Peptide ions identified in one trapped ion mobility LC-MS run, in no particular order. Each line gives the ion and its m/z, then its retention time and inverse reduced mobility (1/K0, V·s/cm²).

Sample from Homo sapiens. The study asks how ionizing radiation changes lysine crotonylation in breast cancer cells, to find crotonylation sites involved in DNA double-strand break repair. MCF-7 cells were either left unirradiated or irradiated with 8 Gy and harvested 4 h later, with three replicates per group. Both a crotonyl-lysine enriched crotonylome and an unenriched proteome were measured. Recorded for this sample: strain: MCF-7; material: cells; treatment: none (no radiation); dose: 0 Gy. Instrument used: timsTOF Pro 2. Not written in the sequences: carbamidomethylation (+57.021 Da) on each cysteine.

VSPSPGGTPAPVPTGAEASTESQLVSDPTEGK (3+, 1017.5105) RT 42.8 min; 1/K0 = 1.228
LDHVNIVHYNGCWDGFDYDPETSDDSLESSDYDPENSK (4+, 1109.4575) RT 59.3 min; 1/K0 = 0.968
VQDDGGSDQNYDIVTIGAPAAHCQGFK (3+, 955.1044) RT 42.3 min; 1/K0 = 1.044
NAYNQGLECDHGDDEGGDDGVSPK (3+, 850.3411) RT 13.9 min; 1/K0 = 0.936
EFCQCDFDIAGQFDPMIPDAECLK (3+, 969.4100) RT 79.5 min; 1/K0 = 1.062
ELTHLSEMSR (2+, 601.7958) RT 11.6 min; 1/K0 = 0.920
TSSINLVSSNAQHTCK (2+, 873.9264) RT 10.1 min; 1/K0 = 1.204
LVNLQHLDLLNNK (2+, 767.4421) RT 47.0 min; 1/K0 = 1.093
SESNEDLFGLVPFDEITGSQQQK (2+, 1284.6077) RT 79.5 min; 1/K0 = 1.297
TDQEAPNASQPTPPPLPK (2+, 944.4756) RT 25.7 min; 1/K0 = 1.126
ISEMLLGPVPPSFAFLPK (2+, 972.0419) RT 82.6 min; 1/K0 = 1.177
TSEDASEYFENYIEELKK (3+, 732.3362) RT 63.9 min; 1/K0 = 0.934
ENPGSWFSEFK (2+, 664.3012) RT 53.7 min; 1/K0 = 0.956
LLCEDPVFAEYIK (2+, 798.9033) RT 63.2 min; 1/K0 = 1.068
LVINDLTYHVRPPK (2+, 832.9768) RT 33.1 min; 1/K0 = 1.126
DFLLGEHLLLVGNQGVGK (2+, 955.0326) RT 71.4 min; 1/K0 = 1.205
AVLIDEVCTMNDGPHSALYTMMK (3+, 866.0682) RT 62.3 min; 1/K0 = 0.987
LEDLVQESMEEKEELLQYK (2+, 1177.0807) RT 57.7 min; 1/K0 = 1.283
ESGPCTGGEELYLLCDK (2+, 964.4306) RT 46.6 min; 1/K0 = 1.145
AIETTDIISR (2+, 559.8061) RT 24.6 min; 1/K0 = 0.911
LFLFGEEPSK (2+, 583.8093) RT 49.9 min; 1/K0 = 0.934
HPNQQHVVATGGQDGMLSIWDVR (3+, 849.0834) RT 44.2 min; 1/K0 = 0.969
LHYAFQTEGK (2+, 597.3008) RT 10.9 min; 1/K0 = 0.914
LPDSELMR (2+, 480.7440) RT 21.6 min; 1/K0 = 0.824
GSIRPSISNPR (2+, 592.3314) RT 7.3 min; 1/K0 = 0.932
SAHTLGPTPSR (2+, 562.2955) RT 3.7 min; 1/K0 = 0.888
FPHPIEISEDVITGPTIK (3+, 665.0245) RT 56.8 min; 1/K0 = 0.884
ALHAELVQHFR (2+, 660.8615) RT 15.6 min; 1/K0 = 1.014
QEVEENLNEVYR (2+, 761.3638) RT 25.5 min; 1/K0 = 1.022
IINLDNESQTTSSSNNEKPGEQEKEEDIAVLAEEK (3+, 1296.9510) RT 38.3 min; 1/K0 = 1.154
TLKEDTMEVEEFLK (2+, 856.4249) RT 51.3 min; 1/K0 = 1.147
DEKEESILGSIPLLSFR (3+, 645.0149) RT 80.9 min; 1/K0 = 0.964
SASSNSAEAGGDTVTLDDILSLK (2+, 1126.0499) RT 71.3 min; 1/K0 = 1.236
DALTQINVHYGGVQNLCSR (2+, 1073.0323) RT 42.9 min; 1/K0 = 1.222
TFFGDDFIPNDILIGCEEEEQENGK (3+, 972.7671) RT 80.9 min; 1/K0 = 1.011
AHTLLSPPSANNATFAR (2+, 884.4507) RT 28.3 min; 1/K0 = 1.147
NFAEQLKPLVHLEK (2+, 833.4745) RT 39.4 min; 1/K0 = 1.106
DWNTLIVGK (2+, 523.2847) RT 46.7 min; 1/K0 = 0.856
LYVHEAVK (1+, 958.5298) RT 6.5 min; 1/K0 = 1.110
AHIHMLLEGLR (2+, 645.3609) RT 27.2 min; 1/K0 = 0.994
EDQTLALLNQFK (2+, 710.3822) RT 60.3 min; 1/K0 = 1.021
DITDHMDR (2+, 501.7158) RT 7.1 min; 1/K0 = 0.840
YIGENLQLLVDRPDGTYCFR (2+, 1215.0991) RT 62.8 min; 1/K0 = 1.312
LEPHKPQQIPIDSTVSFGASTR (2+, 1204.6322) RT 32.7 min; 1/K0 = 1.292
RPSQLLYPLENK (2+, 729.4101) RT 26.9 min; 1/K0 = 1.020